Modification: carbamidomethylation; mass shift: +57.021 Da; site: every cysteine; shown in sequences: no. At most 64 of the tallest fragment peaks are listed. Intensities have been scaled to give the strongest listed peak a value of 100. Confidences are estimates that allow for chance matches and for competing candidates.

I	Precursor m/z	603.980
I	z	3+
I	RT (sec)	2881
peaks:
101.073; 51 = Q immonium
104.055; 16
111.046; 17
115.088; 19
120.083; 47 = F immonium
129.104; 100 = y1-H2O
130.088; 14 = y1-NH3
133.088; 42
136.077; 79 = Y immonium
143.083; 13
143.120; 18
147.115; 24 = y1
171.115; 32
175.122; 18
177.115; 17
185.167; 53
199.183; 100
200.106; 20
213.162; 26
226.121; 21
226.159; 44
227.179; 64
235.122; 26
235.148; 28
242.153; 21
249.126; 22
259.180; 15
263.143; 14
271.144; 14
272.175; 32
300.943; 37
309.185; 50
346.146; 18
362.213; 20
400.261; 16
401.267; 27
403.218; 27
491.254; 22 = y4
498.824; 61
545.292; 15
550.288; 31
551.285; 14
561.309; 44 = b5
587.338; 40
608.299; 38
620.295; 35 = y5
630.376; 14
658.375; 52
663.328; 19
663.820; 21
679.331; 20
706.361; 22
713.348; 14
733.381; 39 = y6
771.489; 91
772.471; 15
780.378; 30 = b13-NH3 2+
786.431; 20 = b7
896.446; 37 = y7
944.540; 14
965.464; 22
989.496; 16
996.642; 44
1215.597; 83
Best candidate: KIGFDPQQYIEEQSK, probability 90%
Modified residues: none; Backbone bonds with an ion: 7 of 14; From protein: DUF1846 domain-containing protein (RAK27_14905, A0AAW9JT05); Taxon: Carnobacterium maltaromaticum; Order not fixed by the main ion series: K1-D5, P6-Q7, E12-S14

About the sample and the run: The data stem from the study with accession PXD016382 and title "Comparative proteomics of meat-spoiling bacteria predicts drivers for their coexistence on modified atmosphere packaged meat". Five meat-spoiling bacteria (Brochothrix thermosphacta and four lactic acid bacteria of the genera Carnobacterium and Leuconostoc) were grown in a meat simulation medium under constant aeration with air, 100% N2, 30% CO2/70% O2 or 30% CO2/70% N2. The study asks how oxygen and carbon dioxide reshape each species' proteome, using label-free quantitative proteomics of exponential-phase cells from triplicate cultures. Sample details: material: bacterial cells; medium: meat simulation medium; time: exponential growth phase. Protease used: trypsin. Data were collected with HCD fragmentation on Q Exactive HF-X.